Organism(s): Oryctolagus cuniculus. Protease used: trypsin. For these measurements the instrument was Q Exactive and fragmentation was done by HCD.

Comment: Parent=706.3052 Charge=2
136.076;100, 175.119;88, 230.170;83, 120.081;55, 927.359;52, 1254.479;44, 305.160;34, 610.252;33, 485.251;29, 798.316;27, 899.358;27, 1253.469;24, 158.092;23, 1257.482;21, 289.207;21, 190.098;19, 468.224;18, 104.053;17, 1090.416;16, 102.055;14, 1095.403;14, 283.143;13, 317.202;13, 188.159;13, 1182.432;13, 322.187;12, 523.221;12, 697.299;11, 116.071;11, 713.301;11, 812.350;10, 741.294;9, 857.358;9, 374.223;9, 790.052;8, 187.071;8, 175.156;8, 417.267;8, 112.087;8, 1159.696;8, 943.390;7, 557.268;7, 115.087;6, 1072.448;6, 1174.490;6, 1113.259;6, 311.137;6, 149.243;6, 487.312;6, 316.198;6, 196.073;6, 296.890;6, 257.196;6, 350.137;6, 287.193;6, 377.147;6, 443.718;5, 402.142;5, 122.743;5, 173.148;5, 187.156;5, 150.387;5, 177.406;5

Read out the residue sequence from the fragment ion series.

The precursor is at m/z 706.3052, its charge is 2+, and its neutral mass is 1410.596 Da.

y ladder from the C-terminus, baseline water + proton = 19.018:
y1 175.119: +156.101 = R
y2 322.187: +147.068 = F
y3 485.251: +163.064 = Y
y ion 1095.403: +610.152 = a gap (residues unknown)
Beyond the last y ion, up to the whole peptide (MH+): 316.20 = S with the terminal +229.16

Starting from a proton (1.007), the b series reads from the N-terminus:
b1 317.202: +316.195 = S with the terminal +229.16
b2 374.223: +57.021 = G
b3 523.221: +148.998 = C(+45.99)
b4 610.252: +87.031 = S
b5 741.294: +131.042 = M
b6 798.316: +57.022 = G
b7 927.359: +129.043 = E
b8 1090.416: +163.057 = Y
Delta (MH+ - H2O - last b): 303.18 = a gap (could be F + R, in either order)

Record: peptide (tmt)-SGC(mmts)SMGEYFR, matched; mass 1410.593 Da, calculated.

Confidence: confident, 99%
Peak assignments: immonium E = 102.06, immonium M = 104.05, immonium R-NH3 = 112.09, immonium F = 120.08, immonium Y = 136.08, y1-NH3 = 158.09, y1 = 175.12, internal-GE = 187.07, tag ion = 230.17, internal-YF-CO = 283.14, a1 = 289.21, y2-NH3 = 305.16, internal-YF = 311.14, b1 = 317.20, y2 = 322.19, internal-GEY = 350.14, b2 = 374.22, y3-NH3 = 468.22, y3 = 485.25, b3 = 523.22, b4 = 610.25, p-H2O²⁺ = 697.30, a5 = 713.30, b5 = 741.29, b6 = 798.32, a7 = 899.36, b7 = 927.36, b8 = 1090.42, y9 = 1095.40